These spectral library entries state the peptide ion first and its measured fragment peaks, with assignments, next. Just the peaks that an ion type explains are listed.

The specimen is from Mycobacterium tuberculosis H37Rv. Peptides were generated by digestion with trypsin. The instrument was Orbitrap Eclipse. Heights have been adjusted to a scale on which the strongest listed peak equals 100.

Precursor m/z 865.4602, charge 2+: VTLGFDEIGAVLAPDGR
120.0810,12% [imm F]
173.1286,7% [a2+]
175.1188,11% [y1+]
183.1126,6% [b2-H2O+]
187.1434,5% [internal TL-CO]
197.1293,5% [internal TL-H2O]
201.1232,10% [b2+]
215.1393,6% [internal TL]
232.1406,30% [y2+]
296.1972,8% [b3-H2O+]
320.1233,5% [internal GFD]
358.1637,5% [internal DEI]
371.2289,6% [b4+]
392.1468,5% [internal FDE]
419.2310,4% [y9-H2O++]
427.1978,6% [y4-NH3+]
433.2084,8% [internal LGFD]
444.2251,52% [y4+]
500.2849,4% [b5-H2O+]
515.2574,33% [y5+]
628.3430,29% [y6+]
727.4141,22% [y7+]
798.4459,14% [y8+]
855.4705,100% [y9+]
968.5492,34% [y10+]
1097.5938,14% [y11+]
1212.6224,34% [y12+]
1359.6816,11% [y13+]
1416.7096,18% [y14+]
Probability correct: 0.99

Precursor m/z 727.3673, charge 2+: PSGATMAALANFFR
120.0809,70% [imm F]
157.0968,25% [a2+]
175.1190,100% [y1+]
185.0925,25% [b2+]
224.1021,26% [b3-H2O+]
242.1133,35% [b3+]
285.1567,27% [a4+]
313.1528,41% [b4+]
767.4326,28% [y6+]
838.4576,58% [y7+]
909.4999,71% [y8+]
1040.5400,51% [y9+]
1041.5367,51% [y9+ iso1]
1141.5764,39% [y10+]
1142.5869,41% [y10+ iso1]
1356.6735,38% [y13+]
Probability correct: 0.99

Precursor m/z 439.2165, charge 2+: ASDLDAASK
129.1022,73% [y1-H2O+]
130.0866,21% [y1-NH3+]
131.0814,100% [a2+]
141.0658,33% [b2-H2O+]
147.1131,46% [y1+]
159.0762,67% [b2+]
216.1351,40% [y2-H2O+]
234.1455,77% [y2+]
256.0929,45% [b3-H2O+]
258.1080,24% [internal DAA]
274.1013,26% [b3+]
305.1803,57% [y3+]
344.1442,35% [internal DLD]
376.2180,63% [y4+]
415.1823,29% [internal DLDA]
491.2469,85% [y5+]
604.3312,78% [y6+]
719.3584,76% [y7+]
806.3934,43% [y8+]
Probability correct: 0.99

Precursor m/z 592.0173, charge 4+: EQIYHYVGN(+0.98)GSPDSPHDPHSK
110.0712,18% [imm H]
129.1025,8% [y1-H2O+]
136.0757,23% [imm Y]
185.0922,9% [internal SP]
213.0879,9% [internal PD]
234.1457,17% [y2+]
235.1191,33% [internal PH]
240.0984,37% [b2-H2O+]
253.0934,9% [internal HD]
258.1101,9% [b2+]
273.1353,14% [y7+++]
300.1203,17% [internal SPD]
301.1300,44% [internal YH]
350.1470,12% [internal PHD]
353.1856,12% [b3-H2O+]
360.6766,11% [y6++]
371.2040,10% [y3+]
409.2008,7% [y7++]
414.2152,20% [internal IYH]
450.2474,20% [y4-H2O+]
452.7220,10% [y8++]
464.1952,17% [internal YHY]
468.2586,100% [y4+]
549.7521,7% [y10-H2O++]
558.7593,33% [y10++]
577.2816,9% [internal IYHY]
583.2816,14% [y5+]
602.2707,8% [y11++]
611.2746,12% [y17+++]
630.7880,13% [y12++]
649.2590,20% [internal PDSPHD]
653.3052,22% [b5-H2O+]
671.3137,11% [b5+]
688.3015,14% [y13++]
707.8064,7% [y14-H2O++]
708.3037,8% [y14-NH3++]
716.8140,21% [y14++]
717.3128,23% [y14++ iso1]
720.3453,7% [y6+]
816.3704,21% [b6-H2O+]
817.3902,29% [y7+]
904.4312,14% [y8+]
915.4449,8% [b7-H2O+]
1116.5132,18% [y10+]
Probability correct: 0.98

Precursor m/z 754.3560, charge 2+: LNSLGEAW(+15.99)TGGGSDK
129.1019,9% [y1-H2O+]
147.1127,5% [y1+]
159.0775,3% [internal TG]
173.1287,15% [internal SL-CO]
174.0871,3% [internal NS-CO]
183.1131,11% [internal SL-H2O]
200.1385,4% [a2+]
201.1232,9% [internal SL]
202.0829,5% [internal NS]
211.1080,12% [b2-NH3+]
228.1345,41% [b2+]
297.1562,37% [b3-H2O+]
315.1666,33% [b3+]
406.1923,6% [y4+]
463.2159,10% [y5+]
520.2384,30% [y6+]
621.2849,40% [y7+]
668.3207,5% [b7-NH3+]
805.3526,16% [y8-H2O+]
823.3613,26% [y8+]
894.3973,45% [y9+]
1005.4353,6% [y10-H2O+]
1023.4343,27% [y10+]
1062.4589,9% [y11-H2O+]
1080.4595,100% [y11+]
1193.5443,18% [y12+]
1262.5643,5% [y13-H2O+]
1280.5730,28% [y13+]
Probability correct: 0.90